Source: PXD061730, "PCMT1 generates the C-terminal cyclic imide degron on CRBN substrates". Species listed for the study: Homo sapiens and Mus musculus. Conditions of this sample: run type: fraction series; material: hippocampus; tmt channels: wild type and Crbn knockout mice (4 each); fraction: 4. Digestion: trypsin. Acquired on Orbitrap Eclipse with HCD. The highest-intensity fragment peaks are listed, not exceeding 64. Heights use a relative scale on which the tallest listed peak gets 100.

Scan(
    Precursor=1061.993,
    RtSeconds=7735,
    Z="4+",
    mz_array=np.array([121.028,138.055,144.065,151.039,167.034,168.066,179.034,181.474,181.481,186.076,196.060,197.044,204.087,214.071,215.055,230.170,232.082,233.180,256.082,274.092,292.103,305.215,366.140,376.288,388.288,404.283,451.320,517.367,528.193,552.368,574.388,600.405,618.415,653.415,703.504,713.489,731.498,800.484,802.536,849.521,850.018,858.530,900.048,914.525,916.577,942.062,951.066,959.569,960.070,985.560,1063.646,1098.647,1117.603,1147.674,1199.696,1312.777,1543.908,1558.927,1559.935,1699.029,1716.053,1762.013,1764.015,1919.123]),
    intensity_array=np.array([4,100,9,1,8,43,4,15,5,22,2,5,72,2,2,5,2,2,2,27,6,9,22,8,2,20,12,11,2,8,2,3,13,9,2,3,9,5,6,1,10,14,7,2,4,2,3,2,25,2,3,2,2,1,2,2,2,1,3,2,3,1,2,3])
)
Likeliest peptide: (tmtpro)-VLTLANFTTK(tmtpro) carrying about 2529 Da of N-glycan of unsettled composition
Match confidence: 90%
Observed mass: 4243.943 Da
Explained peaks: 138.06 is HexNAc fragment; 144.07 is HexNAc fragment; 168.07 is HexNAc-2H2O; 186.08 is HexNAc-H2O; 204.09 is HexNAc; 274.09 is NeuAc-H2O; 292.10 is NeuAc; 305.22 is whole tag; 366.14 is HexHexNAc; 376.29 is a1; 404.28 is b1; 451.32 is y1; 517.37 is b2; 528.19 is Hex2HexNAc; 552.37 is y2; 600.41 is b3-H2O; 618.42 is b3; 653.42 is y3; 703.50 is a4; 713.49 is b4-H2O; 731.50 is b4; 800.48 is y4; 802.54 is b5; 858.53 is Y0++; 914.53 is y5; 916.58 is b6; 960.07 is Y1++; 985.56 is y6; 1063.65 is b7; 1098.65 is y7; 1147.67 is b8-NH3; 1199.70 is y8; 1312.78 is y9; 1716.05 is Y0; 1919.12 is Y1